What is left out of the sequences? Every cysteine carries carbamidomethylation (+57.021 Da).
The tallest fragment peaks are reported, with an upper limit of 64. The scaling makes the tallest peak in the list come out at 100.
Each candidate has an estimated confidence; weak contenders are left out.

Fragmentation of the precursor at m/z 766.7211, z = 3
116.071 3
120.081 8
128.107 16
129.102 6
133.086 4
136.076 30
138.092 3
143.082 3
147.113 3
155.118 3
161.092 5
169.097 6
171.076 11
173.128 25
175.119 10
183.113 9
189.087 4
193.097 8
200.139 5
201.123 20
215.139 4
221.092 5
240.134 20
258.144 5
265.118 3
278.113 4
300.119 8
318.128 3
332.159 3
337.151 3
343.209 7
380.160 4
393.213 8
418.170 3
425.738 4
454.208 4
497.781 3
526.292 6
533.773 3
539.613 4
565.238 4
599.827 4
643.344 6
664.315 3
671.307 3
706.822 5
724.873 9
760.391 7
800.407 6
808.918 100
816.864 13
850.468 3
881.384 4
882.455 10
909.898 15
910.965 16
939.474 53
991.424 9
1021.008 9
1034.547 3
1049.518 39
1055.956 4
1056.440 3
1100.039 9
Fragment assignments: 120.081 immonium F; 136.076 immonium Y; 169.097 internal PA; 173.128 a2; 175.119 y1; 183.113 b2-H2O; 193.097 internal GY-CO; 201.123 b2; 221.092 internal GY; 240.134 b3-H2O; 258.144 b3; 278.113 internal GYG; 332.159 internal PAY; 343.209 y3; 497.781 y10^2; 526.292 y11^2; 599.827 y12^2; 643.344 y13^2; 664.315 b7-H2O; 724.873 y14^2; 760.391 y15^2; 800.407 y16-NH3^2; 808.918 y16^2; 882.455 y17^2; 910.965 y18^2; 939.474 y19^2; 1021.008 y20^2; 1034.547 y11-NH3; 1049.518 y21^2; 1100.039 y22^2
Candidate: VTGYGGFPAYSFGPGANVGRPAR
How sure: 0.99
Lower-ranked matches: none
PTMs: none | Elemental formula: C105H152N30O29 | Monoisotopic mass: 2297.1341 Da | Intensity explained: 71% | Bonds covered: 15 of 22 | Organism: Homo sapiens | Precursor neutral mass: 2297.141 Da

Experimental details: The sample was obtained from Homo sapiens. The sample: material: urine; clinical group: healthy; extract: protein fraction (ultrafiltration retentate, digested); fraction: fraction 6; method: LC-MS/MS, Q Exactive. MS2 fragmentation method: HCD.